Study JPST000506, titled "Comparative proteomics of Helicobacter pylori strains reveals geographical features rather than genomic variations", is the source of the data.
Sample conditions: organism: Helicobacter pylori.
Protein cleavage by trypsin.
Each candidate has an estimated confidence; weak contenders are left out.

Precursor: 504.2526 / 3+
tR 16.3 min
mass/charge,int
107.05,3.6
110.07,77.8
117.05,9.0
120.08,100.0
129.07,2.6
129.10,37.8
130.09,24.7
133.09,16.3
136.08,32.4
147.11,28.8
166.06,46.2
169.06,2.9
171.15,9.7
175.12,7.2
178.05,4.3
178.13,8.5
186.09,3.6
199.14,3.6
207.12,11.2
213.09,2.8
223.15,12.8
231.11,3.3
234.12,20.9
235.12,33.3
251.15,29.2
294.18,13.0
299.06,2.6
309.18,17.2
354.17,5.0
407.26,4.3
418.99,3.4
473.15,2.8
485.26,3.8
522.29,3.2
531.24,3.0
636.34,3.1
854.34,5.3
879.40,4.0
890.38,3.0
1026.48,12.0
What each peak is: y1 at 147.11, y2 at 294.18, y3 at 407.26, y4 at 522.29, y5 at 636.34, y7 at 879.40, y8 at 1026.48, b2 at 251.15, b4 at 485.26, y1-H2O at 129.10, y1-NH3 at 130.09, a2 at 223.15, int HP-CO at 207.12, int HP at 235.12, Imm-H at 110.07, Imm-F at 120.08
Proposed sequence: IHPHFNENDLFK, high
Modifications: none
Formula: C70H99N19O19
Calculated mass: 1509.7365 Da
Precursor mass error: -0.3 ppm
Matched intensity: 65%
Bond coverage: 8 of 11
Source protein: Polyphosphate kinase (ppk, O25654)
Location: 320-331
Protein's organism: Helicobacter pylori
Residues the ladder does not order: I1-H2, P3-H4, N6-E7